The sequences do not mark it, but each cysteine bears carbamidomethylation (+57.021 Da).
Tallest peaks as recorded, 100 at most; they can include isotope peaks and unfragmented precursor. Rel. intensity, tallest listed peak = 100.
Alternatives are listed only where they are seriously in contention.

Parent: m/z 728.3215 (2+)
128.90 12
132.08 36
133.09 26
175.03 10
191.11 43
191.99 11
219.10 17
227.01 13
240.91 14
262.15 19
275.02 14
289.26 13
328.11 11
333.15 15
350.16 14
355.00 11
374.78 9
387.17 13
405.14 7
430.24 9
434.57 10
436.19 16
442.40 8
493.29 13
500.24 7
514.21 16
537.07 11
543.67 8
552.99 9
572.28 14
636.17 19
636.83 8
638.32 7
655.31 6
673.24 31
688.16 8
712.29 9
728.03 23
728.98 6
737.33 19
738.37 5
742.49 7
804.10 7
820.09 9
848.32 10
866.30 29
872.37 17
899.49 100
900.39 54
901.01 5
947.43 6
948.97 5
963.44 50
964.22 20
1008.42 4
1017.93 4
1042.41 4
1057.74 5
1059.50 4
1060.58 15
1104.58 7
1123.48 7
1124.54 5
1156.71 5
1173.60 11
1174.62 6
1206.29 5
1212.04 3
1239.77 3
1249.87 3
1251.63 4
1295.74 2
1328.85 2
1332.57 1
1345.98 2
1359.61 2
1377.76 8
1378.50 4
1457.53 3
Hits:
1. AFNCPETSIM(+15.99)NR (99%)
PTMs: oxidation on M10
Molecular formula: C59H94N18O21S2
Taxon: Danio rerio
Observed mass: 1454.628 Da
Order taken from the database: A1-F2, S8-I9
Fragment ions:
175.03	y1
191.11	a2
219.10	b2
289.26	y2
333.15	b3
436.19	y3
493.29	b4
572.28	b5-H2O
636.17	y5
737.33	y6
738.37	y6 iso1
848.32	y7-H2O
866.30	y7
963.44	y8
1123.48	y9
1124.54	y9 iso1

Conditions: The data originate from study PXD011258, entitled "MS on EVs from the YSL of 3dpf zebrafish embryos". The sample was sourced from Danio rerio. The proteins had been digested by trypsin. MS/MS on LTQ Orbitrap, fragmentation by HCD. Low-resolution MS/MS; allow 0.5 m/z on fragment masses.